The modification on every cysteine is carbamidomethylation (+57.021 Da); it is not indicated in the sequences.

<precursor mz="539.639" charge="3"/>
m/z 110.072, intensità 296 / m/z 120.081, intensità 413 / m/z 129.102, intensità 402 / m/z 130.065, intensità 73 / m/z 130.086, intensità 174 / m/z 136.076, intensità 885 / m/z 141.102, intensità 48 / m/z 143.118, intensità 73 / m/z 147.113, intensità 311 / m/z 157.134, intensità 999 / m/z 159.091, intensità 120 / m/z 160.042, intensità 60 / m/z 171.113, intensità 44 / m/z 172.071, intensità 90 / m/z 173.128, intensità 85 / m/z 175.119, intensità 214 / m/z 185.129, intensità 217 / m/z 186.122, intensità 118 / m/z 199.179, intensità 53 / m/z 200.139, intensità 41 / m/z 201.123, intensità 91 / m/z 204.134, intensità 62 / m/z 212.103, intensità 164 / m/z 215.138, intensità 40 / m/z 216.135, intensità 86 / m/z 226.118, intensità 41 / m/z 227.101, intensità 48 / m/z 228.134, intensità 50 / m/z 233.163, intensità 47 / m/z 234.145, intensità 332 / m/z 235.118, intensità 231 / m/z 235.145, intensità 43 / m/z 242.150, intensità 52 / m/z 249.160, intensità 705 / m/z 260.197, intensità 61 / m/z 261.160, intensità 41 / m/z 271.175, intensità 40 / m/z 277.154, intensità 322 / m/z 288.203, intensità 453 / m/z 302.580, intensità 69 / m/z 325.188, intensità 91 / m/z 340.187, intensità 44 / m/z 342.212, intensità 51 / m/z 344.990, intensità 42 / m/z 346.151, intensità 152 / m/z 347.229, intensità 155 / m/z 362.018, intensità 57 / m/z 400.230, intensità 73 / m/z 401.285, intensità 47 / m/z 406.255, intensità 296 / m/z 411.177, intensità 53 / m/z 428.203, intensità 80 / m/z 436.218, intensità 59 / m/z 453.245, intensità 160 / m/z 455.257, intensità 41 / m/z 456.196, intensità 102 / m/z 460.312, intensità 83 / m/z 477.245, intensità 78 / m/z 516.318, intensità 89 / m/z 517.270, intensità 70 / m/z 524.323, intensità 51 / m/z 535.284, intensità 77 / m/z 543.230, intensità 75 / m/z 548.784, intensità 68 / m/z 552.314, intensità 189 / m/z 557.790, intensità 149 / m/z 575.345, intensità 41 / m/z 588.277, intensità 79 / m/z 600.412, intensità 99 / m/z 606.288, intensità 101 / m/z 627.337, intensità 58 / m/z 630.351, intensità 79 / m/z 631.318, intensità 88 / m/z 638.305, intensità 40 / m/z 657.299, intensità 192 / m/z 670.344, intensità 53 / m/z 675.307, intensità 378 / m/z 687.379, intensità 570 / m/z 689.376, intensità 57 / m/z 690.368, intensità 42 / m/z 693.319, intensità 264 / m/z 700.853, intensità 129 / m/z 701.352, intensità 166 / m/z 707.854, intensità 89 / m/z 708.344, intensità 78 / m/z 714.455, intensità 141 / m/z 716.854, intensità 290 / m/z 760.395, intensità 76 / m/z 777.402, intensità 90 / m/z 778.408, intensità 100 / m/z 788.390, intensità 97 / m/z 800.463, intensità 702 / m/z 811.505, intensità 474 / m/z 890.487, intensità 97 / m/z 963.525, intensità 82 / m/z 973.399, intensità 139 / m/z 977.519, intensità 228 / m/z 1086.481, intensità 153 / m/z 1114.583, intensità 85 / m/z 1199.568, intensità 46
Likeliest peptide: HPELESIPNLQVIK (near certain)
Share of listed intensity explained: 27% | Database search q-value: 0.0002 | Measured neutral mass: 1615.895 Da
Assignments:
110.072	imm(H)
129.102	y_1-H2O
130.086	y_1-NH3
147.113	y_1
235.118	b_2
260.197	y_2
325.188	internal-IPN
340.187	internal-PEL
346.151	b_3-H2O
406.255	y_7++
453.245	internal-PNLQ
477.245	b_4
552.314	internal-PNLQV
588.277	b_5-H2O
600.412	y_5
606.288	b_5
675.307	b_6-H2O
693.319	b_6
714.455	y_6
788.390	b_7-H2O
811.505	y_7

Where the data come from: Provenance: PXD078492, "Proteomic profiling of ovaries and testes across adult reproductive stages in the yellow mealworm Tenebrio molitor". This sample is of Tenebrio molitor origin. The protease used was trypsin. The fragmentation method was HCD, and the measurements were made on Q Exactive HF.